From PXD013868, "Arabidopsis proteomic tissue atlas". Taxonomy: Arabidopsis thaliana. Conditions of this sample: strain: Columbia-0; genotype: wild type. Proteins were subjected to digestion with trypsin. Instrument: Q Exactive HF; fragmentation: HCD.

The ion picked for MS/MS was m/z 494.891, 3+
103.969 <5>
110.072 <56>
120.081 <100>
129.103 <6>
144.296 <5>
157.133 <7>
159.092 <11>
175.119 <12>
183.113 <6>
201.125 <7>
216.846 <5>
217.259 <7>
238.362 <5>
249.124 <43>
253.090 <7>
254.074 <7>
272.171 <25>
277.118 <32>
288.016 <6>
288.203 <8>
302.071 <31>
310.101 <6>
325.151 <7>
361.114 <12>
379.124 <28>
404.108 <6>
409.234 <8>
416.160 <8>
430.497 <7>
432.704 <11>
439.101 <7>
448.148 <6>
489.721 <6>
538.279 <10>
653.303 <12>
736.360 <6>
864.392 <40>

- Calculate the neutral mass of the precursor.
  M = (m/z − 1.00728) × 3 = 1481.651 Da.

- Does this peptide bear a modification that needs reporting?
  No reportable modification.

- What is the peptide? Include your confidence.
  1. FEEVNPNDEHPR | 0.99

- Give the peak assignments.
  immonium F at 120.081, immonium H at 110.072, a2 at 249.124, y7 at 864.392, b2 at 277.118, y2 at 272.171, y5 at 653.303, y1 at 175.119, y7++ at 432.704, y4 at 538.279, y3 at 409.234, y8++ at 489.721

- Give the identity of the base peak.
  For m/z 120.081, the assignment is immonium F: the immonium ion of phenylalanine.